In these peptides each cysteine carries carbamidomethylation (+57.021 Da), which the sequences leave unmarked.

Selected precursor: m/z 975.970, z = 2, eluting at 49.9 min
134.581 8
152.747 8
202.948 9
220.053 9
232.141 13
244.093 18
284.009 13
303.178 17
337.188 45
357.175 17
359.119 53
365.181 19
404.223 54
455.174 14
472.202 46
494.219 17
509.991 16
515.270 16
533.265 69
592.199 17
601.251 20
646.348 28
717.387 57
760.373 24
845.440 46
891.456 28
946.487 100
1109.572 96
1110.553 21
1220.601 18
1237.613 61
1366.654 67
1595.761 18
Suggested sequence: (+42.01)-DQWLEQYTQAIETAGR (90%)
Molecular formula: C85H127N23O30; Monoisotopic mass: 1949.9119 Da; Explained intensity: 48%; Bonds covered: 10 of 15; Protein: Lymphocyte-specific protein 1 (LSP1, P33241); Protein's organism: Homo sapiens; Observed mass: 1949.925 Da; Order taken from the database: D1-L4, Q6-Y7, G15-R16
Fragment ions: 232.14 y2, 303.18 y3, 404.22 y4, 533.27 y5, 646.35 y6, 717.39 y7, 845.44 y8, 946.49 y9, 1237.61 y11, 1366.65 y12

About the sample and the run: Sample organism: Homo sapiens. MS2 fragmentation method: HCD.